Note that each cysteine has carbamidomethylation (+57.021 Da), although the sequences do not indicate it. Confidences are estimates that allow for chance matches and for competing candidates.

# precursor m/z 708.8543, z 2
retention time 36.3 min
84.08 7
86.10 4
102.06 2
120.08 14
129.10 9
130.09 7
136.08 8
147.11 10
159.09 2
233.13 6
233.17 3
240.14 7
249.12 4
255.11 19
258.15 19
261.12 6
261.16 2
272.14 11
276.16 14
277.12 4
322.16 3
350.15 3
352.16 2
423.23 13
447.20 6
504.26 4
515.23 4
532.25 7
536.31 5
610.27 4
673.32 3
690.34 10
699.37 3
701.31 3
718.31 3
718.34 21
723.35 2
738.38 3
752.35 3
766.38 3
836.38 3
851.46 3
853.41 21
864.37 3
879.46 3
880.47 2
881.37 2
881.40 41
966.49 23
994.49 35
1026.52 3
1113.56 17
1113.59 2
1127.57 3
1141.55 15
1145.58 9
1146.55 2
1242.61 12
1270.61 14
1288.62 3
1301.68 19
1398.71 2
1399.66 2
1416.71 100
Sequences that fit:
* DRPYWYLFEK	confident, 99%
Mods: none
Calculated mass: 1415.6874 Da
Measured neutral mass: 1415.694 Da
Stretches of unproven order: P3-Y4
Peak identities: y1 (147.11) | y2 (276.16) | y3 (423.23) | y4 (536.31) | y5 (699.37) | y8 (1145.58) | y9 (1301.68) | b2 (272.14) | b4 (532.25) | b5 (718.34) | b6 (881.40) | b7 (994.49) | b8 (1141.55) | b9 (1270.61) | y1-H2O (129.10) | y1-NH3 (130.09) | y2-H2O (258.15) | y8-H2O (1127.57) | b2-NH3 (255.11) | b3-NH3 (352.16) | b4-NH3 (515.23) | b5-NH3 (701.31) | b6-NH3 (864.37) | a4 (504.26) | a5 (690.34) | a6 (853.41) | a7 (966.49) | a8 (1113.56) | a9 (1242.61) | precursor (1416.71) | internal PY-CO (233.13) | internal LF-CO (233.17) | internal FE-CO (249.12) | internal PY (261.12) | internal LF (261.16) | internal FE (277.12) | internal YW-CO (322.16) | internal YW (350.15) | internal PYW (447.20) | internal PYWY (610.27) | internal PYWYL (723.35) | immonium K-NH3 (84.08) | immonium L/I (86.10) | immonium E (102.06) | immonium F (120.08) | immonium Y (136.08) | immonium W (159.09)

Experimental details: Taxon: Schistosoma haematobium. Experimental condition: run type: fraction series; strain: Egyptian strain; extract: OFFGEL fraction, trypsin digest; fraction: 11. The proteins had been digested by trypsin. The mass spectrometer used for acquisition was TripleTOF 5600.